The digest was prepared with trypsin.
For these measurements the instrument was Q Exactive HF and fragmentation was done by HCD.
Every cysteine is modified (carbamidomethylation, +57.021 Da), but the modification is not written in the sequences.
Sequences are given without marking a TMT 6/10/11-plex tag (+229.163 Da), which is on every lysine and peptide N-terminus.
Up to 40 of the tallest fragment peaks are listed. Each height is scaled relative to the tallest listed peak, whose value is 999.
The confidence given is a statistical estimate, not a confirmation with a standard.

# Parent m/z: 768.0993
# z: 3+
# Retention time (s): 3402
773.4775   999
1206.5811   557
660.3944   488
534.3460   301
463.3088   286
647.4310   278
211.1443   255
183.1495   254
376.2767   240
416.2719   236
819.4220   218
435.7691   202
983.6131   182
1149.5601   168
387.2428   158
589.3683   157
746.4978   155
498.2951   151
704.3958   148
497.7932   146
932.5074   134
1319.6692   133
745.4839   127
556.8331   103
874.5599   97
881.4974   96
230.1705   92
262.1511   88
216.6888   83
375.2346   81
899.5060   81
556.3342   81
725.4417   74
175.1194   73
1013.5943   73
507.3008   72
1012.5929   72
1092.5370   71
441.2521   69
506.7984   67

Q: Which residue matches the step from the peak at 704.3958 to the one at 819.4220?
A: The separation is 115.0262, consistent with aspartate (D) at residue mass 115.0269.

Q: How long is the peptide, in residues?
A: Residues: 19.

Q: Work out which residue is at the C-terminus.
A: R = arginine.

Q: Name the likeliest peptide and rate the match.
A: SVPFLPLLGGCIDDTILSR (0.99)

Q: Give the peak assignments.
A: 175.1194 = y1, 183.1495 = int. LP-CO, 211.1443 = int. LP, 230.1705 = tag ion, 262.1511 = y2, 375.2346 = y3, 416.2719 = b2, 589.3683 = y5, 660.3944 = b4, 704.3958 = y6, 745.4839 = a5, 773.4775 = b5, 819.4220 = y7, 932.5074 = y8, 983.6131 = b7, 1092.5370 = y9, 1149.5601 = y10, 1206.5811 = y11, 1319.6692 = y12

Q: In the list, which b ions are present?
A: b2, b4, b5 and b7.